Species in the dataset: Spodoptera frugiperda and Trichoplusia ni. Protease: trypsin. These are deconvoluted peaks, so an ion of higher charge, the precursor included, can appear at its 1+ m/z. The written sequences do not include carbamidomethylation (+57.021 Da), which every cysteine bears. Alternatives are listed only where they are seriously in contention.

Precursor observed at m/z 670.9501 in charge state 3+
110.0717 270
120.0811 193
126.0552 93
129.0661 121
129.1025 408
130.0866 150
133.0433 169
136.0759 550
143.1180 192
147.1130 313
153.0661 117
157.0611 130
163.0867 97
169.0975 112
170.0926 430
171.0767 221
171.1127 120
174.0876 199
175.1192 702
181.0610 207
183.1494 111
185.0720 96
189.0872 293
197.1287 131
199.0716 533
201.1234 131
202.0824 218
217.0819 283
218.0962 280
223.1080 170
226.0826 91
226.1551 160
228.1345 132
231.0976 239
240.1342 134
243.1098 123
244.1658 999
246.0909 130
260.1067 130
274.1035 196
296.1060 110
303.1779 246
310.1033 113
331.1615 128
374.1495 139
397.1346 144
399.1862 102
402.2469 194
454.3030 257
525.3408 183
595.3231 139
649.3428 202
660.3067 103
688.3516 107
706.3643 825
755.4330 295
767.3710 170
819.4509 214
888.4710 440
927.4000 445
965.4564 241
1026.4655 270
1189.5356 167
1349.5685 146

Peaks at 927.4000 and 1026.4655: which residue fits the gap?
Peak-to-peak difference 99.0655; matches valine (V), residue mass 99.0684.

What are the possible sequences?
NSMTEVCYVCGDEYKR, 99%

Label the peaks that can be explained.
175.1192 y1
136.0759 imm. Y
927.4000 y7
1026.4655 y8
202.0824 b2
174.0876 a2
767.3710 y6
133.0433 imm. C(cam)
1189.5356 y9
1349.5685 y10
595.3231 y4